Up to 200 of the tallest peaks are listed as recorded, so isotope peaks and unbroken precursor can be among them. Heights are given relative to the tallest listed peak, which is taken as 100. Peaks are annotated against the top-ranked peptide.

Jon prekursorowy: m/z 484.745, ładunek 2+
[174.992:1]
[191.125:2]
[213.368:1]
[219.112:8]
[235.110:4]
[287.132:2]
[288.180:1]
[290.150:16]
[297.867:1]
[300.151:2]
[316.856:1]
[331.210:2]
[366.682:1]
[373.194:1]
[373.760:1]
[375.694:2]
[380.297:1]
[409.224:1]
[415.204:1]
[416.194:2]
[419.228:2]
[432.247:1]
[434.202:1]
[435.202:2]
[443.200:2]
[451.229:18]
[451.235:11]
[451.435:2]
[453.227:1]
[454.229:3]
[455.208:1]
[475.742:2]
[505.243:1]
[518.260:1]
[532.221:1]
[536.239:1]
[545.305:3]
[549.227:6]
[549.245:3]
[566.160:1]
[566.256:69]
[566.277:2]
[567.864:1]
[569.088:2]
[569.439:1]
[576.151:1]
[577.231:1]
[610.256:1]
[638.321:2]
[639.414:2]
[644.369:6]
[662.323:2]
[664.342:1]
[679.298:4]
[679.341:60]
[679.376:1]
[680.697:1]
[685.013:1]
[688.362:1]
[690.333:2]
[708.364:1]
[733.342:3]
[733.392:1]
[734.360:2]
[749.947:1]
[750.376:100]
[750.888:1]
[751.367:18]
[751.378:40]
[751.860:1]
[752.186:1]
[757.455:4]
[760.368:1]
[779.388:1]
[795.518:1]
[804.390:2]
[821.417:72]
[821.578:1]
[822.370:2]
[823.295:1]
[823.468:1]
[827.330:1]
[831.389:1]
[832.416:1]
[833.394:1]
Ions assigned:
  750.376 y(6)+
  821.417 y(7)+
  566.256 y(4)+
  679.341 y(5)+
  751.378 y(6)+ isotope
  451.229 y(3)+
  290.150 b(3)+
  219.112 b(2)+
  549.227 y(4)-NH3+
  287.132 y(2)-NH3+
  375.694 y(6)++
  804.390 y(7)-NH3+
  475.742 precursor-H2O++
  434.202 y(3)-NH3+
  518.260 b(5)+
  366.682 y(6)-H2O++
Candidates, best first:
1) FAALDFER (confidence 99%)
Modified residues: none
Chemical formula: C45H65N11O13
Explained intensity: 75%
Backbone bonds with an ion: 5 of 7
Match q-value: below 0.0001
Observed mass: 967.475 Da
Residues the ladder does not order: F6-R8
Probably mixed in: VLIVVDGVR/2 at m/z 485.31, with y(3)+ 331.210, y(5)+ 545.305, y(6)+ 644.369, y(7)+ 757.455

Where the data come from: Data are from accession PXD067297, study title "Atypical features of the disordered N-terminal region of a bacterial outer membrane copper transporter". Source organism: Caulobacter vibrioides NA1000. Sample details: strain: NA1000; medium: PYE. Proteolytic enzyme: trypsin. Data acquired on timsTOF Pro.